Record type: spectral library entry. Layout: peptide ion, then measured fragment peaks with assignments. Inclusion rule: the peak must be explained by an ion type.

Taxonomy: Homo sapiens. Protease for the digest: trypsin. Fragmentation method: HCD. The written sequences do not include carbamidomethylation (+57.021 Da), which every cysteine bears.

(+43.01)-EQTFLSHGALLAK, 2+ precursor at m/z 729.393
110.072, int 134 <Imm-H>
120.081, int 408 <Imm-F>
129.103, int 553 <y1-H2O>
130.087, int 341 <y1-NH3>
145.061, int 97 <a1>
147.113, int 773 <y1>
173.056, int 443 <b1>
200.139, int 123 <y2-H2O>
201.122, int 75 <y2-NH3>
202.119, int 74 <internal-QT-CO>
212.104, int 110 <internal-QT-H2O>
218.150, int 716 <y2>
230.114, int 99 <internal-QT>
249.124, int 65 <internal-TF>
283.103, int 90 <b2-H2O>
301.114, int 426 <b2>
331.234, int 106 <y3>
384.151, int 860 <b3-H2O>
402.163, int 619 <b3>
444.323, int 114 <y4>
531.221, int 475 <b4-H2O>
572.377, int 430 <y6>
709.435, int 486 <y7>
796.467, int 999 <y8>
909.552, int 722 <y9>
1014.458, int 252 <b9>
1056.615, int 462 <y10>
1127.554, int 265 <b10>
1128.562, int 275 <b10 isotope>
1157.668, int 342 <y11>
Certainty: 99%

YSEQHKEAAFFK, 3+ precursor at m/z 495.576
101.071, int 20 <Imm-Q>
102.055, int 17 <Imm-E>
110.071, int 88 <Imm-H>
120.081, int 131 <Imm-F>
129.102, int 186 <y1-H2O>
130.086, int 81 <y1-NH3>
136.076, int 999 <Imm-Y>
147.113, int 114 <y1>
189.087, int 22 <internal-SE-CO>
217.082, int 26 <internal-SE>
223.108, int 116 <a2>
251.103, int 49 <b2>
266.161, int 22 <internal-HK>
294.181, int 118 <y2>
420.735, int 24 <y7++>
441.248, int 26 <y3>
482.199, int 39 <internal-SEQH>
489.264, int 57 <y8++>
489.901, int 35 <prec-NH3+++>
490.235, int 37 <prec-NH3+++ isotope>
512.286, int 29 <y4>
544.288, int 54 <y9-H2O++>
544.781, int 67 <y9-NH3++>
553.293, int 20 <y9++>
583.324, int 41 <y5>
596.273, int 19 <b10++>
608.809, int 67 <y10-H2O++>
617.815, int 81 <y10++>
652.330, int 24 <y11-H2O++>
652.821, int 34 <y11-NH3++>
661.330, int 563 <y11++>
694.355, int 19 <y6-H2O>
712.367, int 78 <y6>
840.462, int 72 <y7>
977.523, int 51 <y8>
Certainty: 99%

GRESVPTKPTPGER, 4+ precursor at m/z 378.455
175.119, int 296 <y1>
197.103, int 155 <b2-NH3>
214.130, int 130 <b2>
327.205, int 80 <internal-PTK>
343.173, int 84 <b3>
361.184, int 160 <y3>
402.210, int 219 <a4>
412.193, int 165 <b4-H2O>
430.205, int 574 <b4>
441.211, int 76 <y4-NH3>
458.236, int 377 <y4>
501.279, int 162 <a5>
529.274, int 166 <b5>
638.324, int 91 <y6-H2O>
656.337, int 999 <y6>
784.434, int 93 <y7>
885.482, int 60 <y8>
Certainty: 99%